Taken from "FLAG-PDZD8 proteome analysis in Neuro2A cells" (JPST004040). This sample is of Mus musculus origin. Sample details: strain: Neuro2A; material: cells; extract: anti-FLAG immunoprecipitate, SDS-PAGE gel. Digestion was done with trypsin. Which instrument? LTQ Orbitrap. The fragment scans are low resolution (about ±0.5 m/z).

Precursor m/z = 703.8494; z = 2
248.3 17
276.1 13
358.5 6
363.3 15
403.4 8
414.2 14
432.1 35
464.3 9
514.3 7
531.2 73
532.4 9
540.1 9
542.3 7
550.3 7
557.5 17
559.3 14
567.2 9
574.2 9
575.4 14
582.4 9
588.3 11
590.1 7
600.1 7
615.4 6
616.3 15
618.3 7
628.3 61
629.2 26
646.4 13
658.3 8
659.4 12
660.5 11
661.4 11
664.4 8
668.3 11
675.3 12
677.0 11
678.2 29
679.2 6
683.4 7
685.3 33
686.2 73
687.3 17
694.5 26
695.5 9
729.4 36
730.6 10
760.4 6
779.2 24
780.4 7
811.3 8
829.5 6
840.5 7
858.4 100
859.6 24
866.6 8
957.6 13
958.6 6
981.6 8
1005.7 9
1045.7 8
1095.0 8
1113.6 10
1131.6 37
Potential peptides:
1. (cam)-FASSVETPIENR, 65%
2. anything else, 35%
Ions assigned: {"a2+": 248.3, "b2+": 276.1, "b3+": 363.3, "b4-H2O+": 432.1, "y4+": 531.2, "y4+ 13C": 532.4, "y5+": 628.3, "y5+ 13C": 629.2, "b6+": 678.2, "b6+ 13C": 679.2, "y6+": 729.4, "b7+": 779.2, "b7+ 13C": 780.4, "y7-H2O+": 840.5, "y7+": 858.4, "y7+ 13C": 859.6, "y8+": 957.6, "y8+ 13C": 958.6, "y10+": 1131.6}